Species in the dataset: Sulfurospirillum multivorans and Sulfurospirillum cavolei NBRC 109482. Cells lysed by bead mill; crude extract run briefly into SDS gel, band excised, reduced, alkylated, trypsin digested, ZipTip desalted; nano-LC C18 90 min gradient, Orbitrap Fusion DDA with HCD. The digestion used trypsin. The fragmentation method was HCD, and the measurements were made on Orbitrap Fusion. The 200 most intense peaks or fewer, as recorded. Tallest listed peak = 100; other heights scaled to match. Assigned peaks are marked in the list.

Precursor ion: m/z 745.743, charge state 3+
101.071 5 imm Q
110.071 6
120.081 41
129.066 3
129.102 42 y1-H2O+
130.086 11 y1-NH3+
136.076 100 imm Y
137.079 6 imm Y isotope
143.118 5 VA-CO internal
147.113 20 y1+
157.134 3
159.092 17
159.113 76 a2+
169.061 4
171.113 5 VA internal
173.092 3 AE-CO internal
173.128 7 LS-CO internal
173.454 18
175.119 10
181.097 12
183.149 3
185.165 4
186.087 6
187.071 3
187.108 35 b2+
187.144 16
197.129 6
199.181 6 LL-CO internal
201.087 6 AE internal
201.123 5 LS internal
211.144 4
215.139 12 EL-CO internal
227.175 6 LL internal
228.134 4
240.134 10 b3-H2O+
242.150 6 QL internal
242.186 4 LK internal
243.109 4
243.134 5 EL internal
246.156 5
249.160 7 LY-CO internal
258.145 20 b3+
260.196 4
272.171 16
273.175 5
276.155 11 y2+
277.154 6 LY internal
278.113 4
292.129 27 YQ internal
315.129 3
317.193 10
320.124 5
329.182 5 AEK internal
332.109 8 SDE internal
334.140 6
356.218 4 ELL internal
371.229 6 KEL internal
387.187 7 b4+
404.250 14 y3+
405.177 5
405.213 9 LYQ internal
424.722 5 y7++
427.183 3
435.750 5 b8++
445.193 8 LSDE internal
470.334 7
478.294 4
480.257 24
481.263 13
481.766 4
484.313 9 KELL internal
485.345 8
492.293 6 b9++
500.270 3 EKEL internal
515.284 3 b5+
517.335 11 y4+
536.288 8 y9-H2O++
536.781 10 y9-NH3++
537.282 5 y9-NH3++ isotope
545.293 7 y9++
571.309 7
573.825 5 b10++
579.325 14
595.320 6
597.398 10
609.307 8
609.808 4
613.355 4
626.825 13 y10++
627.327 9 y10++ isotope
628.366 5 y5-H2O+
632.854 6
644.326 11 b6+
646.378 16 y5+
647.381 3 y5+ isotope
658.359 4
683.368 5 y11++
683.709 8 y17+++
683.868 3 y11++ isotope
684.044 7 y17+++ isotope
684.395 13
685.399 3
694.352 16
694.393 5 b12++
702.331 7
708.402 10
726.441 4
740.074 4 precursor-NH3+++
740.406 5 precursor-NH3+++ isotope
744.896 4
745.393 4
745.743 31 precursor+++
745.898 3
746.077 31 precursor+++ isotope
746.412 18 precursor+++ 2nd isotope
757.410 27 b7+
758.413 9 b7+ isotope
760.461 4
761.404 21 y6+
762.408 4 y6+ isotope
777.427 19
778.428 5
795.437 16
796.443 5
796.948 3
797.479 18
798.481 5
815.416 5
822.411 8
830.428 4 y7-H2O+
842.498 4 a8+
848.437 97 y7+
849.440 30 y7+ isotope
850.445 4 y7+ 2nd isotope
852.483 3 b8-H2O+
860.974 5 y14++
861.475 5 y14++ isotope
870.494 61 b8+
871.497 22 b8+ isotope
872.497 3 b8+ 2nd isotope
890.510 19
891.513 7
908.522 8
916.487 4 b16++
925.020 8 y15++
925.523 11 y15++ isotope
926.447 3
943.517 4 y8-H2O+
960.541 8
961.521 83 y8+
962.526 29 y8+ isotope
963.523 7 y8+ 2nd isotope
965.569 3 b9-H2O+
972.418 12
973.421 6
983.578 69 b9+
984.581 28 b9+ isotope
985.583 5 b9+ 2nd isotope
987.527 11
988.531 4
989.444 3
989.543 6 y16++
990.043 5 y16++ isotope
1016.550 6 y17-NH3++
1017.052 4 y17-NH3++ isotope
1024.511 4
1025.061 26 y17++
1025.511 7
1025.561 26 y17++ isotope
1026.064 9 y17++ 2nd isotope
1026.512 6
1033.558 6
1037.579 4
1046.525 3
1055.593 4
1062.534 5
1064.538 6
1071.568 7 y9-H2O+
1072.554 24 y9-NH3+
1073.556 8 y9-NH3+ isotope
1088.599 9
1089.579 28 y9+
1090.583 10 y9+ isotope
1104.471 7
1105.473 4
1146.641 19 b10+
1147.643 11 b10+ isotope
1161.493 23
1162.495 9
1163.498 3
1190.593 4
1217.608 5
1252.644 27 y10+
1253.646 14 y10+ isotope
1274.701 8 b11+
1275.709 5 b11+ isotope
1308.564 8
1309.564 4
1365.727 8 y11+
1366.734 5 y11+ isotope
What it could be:
- SVAEKELLLYQLSDELKEK (prob. 99%)
Modifications: none; Calculated mass: 2234.2046 Da; Cleavages seen: 17 of 18; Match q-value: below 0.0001; Protein match: DarT domain-containing protein (SMUL_2551, A0AA86DYZ0); Observed mass: 2234.207 Da; Order not shown by the fragments: S1-V2